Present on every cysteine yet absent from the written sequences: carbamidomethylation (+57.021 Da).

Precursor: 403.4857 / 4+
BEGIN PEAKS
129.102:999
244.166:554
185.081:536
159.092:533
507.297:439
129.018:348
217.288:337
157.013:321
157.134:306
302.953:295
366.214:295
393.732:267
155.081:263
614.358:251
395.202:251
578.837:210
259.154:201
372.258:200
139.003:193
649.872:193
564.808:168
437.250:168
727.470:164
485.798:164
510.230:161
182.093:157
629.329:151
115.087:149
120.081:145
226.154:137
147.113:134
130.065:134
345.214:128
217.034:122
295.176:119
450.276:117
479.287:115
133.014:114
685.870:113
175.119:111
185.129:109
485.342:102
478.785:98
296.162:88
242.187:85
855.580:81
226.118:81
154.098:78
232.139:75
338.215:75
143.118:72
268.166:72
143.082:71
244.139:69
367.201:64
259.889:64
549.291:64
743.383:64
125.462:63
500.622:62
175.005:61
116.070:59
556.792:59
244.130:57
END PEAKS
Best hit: QALAAWDKELIKPK
Probability correct: 99%
Next best: -
Mods: none
Theoretical neutral mass: 1609.9192 Da
Error: -3.4 ppm
Intensity explained: 39%
Bond coverage: 9 of 13
From protein: Centrosome-associated protein 350 (CEP350, Q5VT06)
Protein positions: 1895-1908
Protein's organism: Homo sapiens
Order not shown by the fragments: Q1-L3, D7-K8, E9-L10
Fragment ions:
129.102 y1-H2O
147.113 y1
159.092 Imm-W
182.093 b2-H2O
226.154 y2-H2O
244.166 y2
295.176 b3-H2O
296.162 b3-NH3
366.214 b4-H2O
367.201 b4-NH3
372.258 y3
437.250 b5-H2O
485.342 y4
485.798 y8^2
578.837 y9^2
614.358 y10^2
649.872 y11^2
727.470 y6

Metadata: The sample was prepared from Homo sapiens. Recorded for this sample: strain: HEK293; material: cells; extract: FLAG immunoprecipitation. Protease for the digest: trypsin. Spectra were recorded on Q Exactive HF using HCD fragmentation.